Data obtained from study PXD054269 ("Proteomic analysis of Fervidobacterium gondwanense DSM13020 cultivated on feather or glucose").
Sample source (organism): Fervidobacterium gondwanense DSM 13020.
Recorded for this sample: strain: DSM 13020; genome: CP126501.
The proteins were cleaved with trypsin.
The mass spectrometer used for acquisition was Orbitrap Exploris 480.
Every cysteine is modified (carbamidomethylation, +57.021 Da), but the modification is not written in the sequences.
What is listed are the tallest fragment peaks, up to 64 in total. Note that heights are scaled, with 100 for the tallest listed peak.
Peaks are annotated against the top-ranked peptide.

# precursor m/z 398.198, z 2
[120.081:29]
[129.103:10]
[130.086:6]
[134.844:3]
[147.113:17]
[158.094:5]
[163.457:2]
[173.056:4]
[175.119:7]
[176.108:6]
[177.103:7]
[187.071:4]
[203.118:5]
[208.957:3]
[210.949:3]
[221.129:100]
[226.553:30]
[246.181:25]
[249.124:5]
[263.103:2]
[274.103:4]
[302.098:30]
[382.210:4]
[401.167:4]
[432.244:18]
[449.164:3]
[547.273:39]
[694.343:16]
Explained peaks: 221.13 a2+, 547.27 y5+, 302.10 internal DGE, 120.08 Imm-F, 246.18 y2+, 432.24 y4+, 147.11 y1+, 694.34 y6+, 129.10 y1-H2O+, 130.09 y1-NH3+, 249.12 b2+, 173.06 internal DG, 187.07 internal GE, 401.17 internal DGEV, 449.16 internal FDGE, 263.10 internal FD
Proposed peptide: TFDGEVK 0.99
Chemical formula: C35H54N8O13; Share of listed intensity explained: 80%; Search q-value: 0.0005; Protein's organism: Fervidobacterium gondwanense